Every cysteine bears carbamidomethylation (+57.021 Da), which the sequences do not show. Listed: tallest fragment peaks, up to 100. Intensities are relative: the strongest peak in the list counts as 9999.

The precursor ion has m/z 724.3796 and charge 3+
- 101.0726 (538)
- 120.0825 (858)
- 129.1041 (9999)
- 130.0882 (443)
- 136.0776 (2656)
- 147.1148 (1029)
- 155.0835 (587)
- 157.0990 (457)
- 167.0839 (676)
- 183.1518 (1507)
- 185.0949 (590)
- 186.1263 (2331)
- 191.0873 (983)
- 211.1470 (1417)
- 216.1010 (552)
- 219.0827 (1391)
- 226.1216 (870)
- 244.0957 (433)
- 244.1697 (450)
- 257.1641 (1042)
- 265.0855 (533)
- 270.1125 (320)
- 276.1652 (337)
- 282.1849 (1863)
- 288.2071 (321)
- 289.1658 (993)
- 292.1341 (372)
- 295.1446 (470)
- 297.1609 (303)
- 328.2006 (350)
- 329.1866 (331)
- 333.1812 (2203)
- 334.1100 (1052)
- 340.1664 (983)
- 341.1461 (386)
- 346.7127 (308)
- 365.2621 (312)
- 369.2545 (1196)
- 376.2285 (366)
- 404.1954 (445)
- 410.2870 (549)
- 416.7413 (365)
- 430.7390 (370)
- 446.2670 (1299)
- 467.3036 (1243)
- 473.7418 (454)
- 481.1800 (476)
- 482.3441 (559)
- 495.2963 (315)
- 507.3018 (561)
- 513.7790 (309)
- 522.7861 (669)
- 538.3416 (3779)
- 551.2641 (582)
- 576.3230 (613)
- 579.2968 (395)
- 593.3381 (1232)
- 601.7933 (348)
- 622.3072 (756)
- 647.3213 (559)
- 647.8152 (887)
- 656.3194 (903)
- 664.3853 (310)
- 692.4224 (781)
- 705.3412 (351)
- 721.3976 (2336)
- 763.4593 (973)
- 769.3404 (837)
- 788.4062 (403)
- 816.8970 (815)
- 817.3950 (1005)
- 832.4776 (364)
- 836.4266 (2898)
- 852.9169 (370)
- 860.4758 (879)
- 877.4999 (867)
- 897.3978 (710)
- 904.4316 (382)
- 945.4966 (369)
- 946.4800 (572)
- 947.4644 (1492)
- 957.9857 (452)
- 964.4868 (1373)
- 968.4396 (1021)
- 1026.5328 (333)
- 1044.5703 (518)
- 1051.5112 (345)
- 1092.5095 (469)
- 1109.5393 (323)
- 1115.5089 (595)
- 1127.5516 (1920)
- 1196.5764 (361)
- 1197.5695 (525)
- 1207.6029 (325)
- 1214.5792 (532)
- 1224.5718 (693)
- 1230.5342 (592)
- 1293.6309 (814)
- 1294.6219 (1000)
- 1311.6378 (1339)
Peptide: AGKPLAPGAN(-nh3)PSYQDGAFLGEK (very likely, 90%)
Modified residues: ammonia loss on N10; Monoisotopic mass: 2170.0695 Da; Mass error: +21.9 ppm; Explained intensity: 71%; Backbone bonds with an ion: 15 of 21; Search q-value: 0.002; Neutral mass: 2170.117 Da; Order not shown by the fragments: A1-K3, P4-L5, P7-G8, G16-A17, G20-E21
Peaks accounted for:
a2	101.0726
Imm-F	120.0825
y1-H2O	129.1041
y1-NH3	130.0882
Imm-Y	136.0776
y1	147.1148
internal PG	155.0835
internal PS-CO	157.0990
internal PS-H2O	167.0839
internal PL-CO	183.1518
internal PS	185.0949
internal GK	186.1263
internal PL	211.1470
internal QD-CO	216.1010
internal APG	226.1216
internal QD	244.0957
b3	257.1641
internal PLA	282.1849
internal YQ	292.1341
internal APGA	297.1609
y3	333.1812
b8++	346.7127
b10++	430.7390
y4	446.2670
b5	467.3036
y9-H2O++	473.7418
internal PLAPGA	507.3018
b12-H2O++	513.7790
b12++	522.7861
b6	538.3416
y5	593.3381
y12-H2O++	647.3213
y12-NH3++	647.8152
y12++	656.3194
b8	692.4224
y7	721.3976
b9	763.4593
y16++	817.3950
a10	832.4776
y8	836.4266
b10	860.4758
y9-H2O	946.4800
y9-NH3	947.4644
y19++	957.9857
y9	964.4868
b12	1044.5703
y10-H2O	1109.5393
y10	1127.5516
y11-H2O	1196.5764
y11-H2O M+1	1197.5695
y11	1214.5792
y12-H2O	1293.6309
y12-NH3	1294.6219
y12	1311.6378

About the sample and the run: Experimental condition: material: bacterial cells; medium: meat simulation medium; time: exponential growth phase. The peptides come from proteins digested with trypsin. Measured on Q Exactive HF-X (HCD).